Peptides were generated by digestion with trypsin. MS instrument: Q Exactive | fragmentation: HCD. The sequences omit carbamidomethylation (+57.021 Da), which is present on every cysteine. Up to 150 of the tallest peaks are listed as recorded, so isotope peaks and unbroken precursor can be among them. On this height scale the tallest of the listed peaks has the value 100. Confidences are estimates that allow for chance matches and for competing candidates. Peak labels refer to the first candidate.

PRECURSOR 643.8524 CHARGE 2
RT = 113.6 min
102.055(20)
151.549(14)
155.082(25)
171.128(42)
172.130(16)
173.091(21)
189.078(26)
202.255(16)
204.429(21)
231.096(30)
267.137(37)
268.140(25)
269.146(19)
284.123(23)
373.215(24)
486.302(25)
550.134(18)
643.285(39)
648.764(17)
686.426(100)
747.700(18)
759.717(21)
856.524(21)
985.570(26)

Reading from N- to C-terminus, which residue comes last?
It is threonine (T).

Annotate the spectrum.
373.215 y3, 486.302 y4, 686.426 y6, 856.524 y8, 985.570 y9, 173.091 b2, 102.055 y1-H2O, 155.082 b2-H2O, 284.123 b3-H2O, 231.096 internal-TE

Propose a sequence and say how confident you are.
1. ATEEGISIIRPT - 0.99

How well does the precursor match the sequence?
Taking 643.8512 as the calculated m/z, the error equals +1.9 ppm.

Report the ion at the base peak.
Assignment for m/z 686.426: y6, i.e. the last 6 residues (SIIRPT), charge 1+.